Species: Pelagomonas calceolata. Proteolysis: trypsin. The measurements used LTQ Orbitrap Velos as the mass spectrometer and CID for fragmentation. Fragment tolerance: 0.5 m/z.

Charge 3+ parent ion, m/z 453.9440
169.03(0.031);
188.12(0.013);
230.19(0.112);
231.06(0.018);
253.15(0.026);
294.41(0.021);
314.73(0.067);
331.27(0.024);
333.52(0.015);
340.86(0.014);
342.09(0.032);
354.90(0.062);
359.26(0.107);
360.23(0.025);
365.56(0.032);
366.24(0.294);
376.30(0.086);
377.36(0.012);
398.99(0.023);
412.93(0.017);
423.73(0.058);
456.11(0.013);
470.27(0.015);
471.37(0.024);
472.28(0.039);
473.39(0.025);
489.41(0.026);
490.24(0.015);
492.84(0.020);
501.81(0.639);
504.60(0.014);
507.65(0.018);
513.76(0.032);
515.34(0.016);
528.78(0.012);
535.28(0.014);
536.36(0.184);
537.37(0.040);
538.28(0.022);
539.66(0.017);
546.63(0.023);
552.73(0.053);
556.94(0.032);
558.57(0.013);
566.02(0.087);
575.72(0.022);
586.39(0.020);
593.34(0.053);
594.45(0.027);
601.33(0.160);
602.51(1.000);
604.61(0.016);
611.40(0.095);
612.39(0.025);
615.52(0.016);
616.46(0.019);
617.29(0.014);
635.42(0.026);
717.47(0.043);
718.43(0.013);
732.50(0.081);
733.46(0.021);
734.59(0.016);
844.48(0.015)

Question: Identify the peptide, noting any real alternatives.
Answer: {"(+229.16)-EIRPVC(+57.02)K(+229.16)": "very high, 99%"}

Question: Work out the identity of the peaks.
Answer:
ion	m/z
y1	376.30
y2	536.36
y3	635.42
y4	732.50
y6^2	501.81
b1	359.26
b2	472.28
b3^2	314.73
b3-NH3	611.40
a1	331.27
b1+i	360.23
y1+i	377.36
y2+i	537.37
b3-NH3+i	612.39
y4+i	733.46